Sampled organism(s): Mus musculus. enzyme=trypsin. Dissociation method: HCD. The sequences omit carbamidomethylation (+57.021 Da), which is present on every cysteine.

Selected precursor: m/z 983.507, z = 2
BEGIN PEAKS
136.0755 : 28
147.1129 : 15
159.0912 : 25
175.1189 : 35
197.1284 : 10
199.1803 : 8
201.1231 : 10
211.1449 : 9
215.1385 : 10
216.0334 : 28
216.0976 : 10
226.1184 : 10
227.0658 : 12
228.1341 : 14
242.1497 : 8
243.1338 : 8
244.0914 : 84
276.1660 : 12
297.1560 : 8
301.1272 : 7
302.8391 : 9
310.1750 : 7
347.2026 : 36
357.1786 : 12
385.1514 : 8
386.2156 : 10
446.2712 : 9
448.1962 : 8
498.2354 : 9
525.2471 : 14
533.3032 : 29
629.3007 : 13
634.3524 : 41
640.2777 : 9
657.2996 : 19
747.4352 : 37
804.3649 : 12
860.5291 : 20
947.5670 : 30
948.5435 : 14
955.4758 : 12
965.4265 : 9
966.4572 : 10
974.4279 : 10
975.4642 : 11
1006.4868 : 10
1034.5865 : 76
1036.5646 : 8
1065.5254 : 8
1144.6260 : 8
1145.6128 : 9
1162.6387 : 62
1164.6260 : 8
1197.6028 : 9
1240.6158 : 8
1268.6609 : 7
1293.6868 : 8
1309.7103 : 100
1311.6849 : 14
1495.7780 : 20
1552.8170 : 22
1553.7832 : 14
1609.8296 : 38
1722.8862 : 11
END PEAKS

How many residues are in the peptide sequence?
18 residues in total.

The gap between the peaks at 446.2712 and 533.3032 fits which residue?
The distance between the peaks is 87.0320, which fits the residue mass of serine (S), 87.0320.

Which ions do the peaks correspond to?
175.1189 y1
276.1660 y2
347.2026 y3
446.2712 y4
533.3032 y5
634.3524 y6
747.4352 y7
860.5291 y8
1034.5865 y10
1162.6387 y11
1309.7103 y12
1495.7780 y13
1552.8170 y14
1609.8296 y15
244.0914 b2
357.1786 b3
657.2996 b6
804.3649 b7
1144.6260 y11-H2O
1145.6128 y11-NH3
227.0658 b2-NH3
640.2777 b6-NH3
216.0976 a2
629.3007 a6
197.1284 LT-H2O internal
201.1231 SL internal
215.1385 LT internal
228.1341 LGG internal
242.1497 QL internal
301.1272 GGW internal
448.1962 GGWF internal
159.0912 W immonium

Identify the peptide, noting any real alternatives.
1. DQLGGWFQSSLLTSVATR [firm]

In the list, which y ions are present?
y1, y2, y3, y4, y5, y6, y7, y8, y10, y11, y12, y13, y14 and y15.